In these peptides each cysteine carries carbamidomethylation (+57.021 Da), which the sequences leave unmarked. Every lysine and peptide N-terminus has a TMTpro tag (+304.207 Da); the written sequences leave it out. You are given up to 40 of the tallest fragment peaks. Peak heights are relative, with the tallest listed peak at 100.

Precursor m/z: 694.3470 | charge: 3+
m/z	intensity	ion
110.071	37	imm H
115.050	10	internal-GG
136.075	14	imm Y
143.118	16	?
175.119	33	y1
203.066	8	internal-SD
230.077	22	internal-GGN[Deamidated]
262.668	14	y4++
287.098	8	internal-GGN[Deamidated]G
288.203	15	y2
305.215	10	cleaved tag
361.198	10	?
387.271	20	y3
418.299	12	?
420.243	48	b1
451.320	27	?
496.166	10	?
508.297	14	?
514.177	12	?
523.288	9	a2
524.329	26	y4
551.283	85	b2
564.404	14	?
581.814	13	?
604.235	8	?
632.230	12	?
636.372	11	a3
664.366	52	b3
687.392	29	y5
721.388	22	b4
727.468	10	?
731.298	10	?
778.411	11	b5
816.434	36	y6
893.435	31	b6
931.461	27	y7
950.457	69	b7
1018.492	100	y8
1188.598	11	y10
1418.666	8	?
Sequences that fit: {"DMLGGN[Deamidated]GISDEYHVIR": 0.99}
Modifications: deamidation on N6
Elemental formula: C83[13C]7H142N22[15N]2O30S
Error: -1.4 ppm
Explained intensity: 81%
Backbone bonds with an ion: 15 of 15
Source protein: Glutaryl-CoA dehydrogenase, mitochondrial (GCDH, Q92947)
Precursor neutral mass: 2080.019 Da
Order not fixed by the main ion series: none

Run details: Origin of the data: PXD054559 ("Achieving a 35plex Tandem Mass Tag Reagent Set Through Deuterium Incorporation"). The sample was taken from Homo sapiens. Sample conditions: material: cells. Peptides were generated by digestion with trypsin. Ion dissociation was performed by HCD.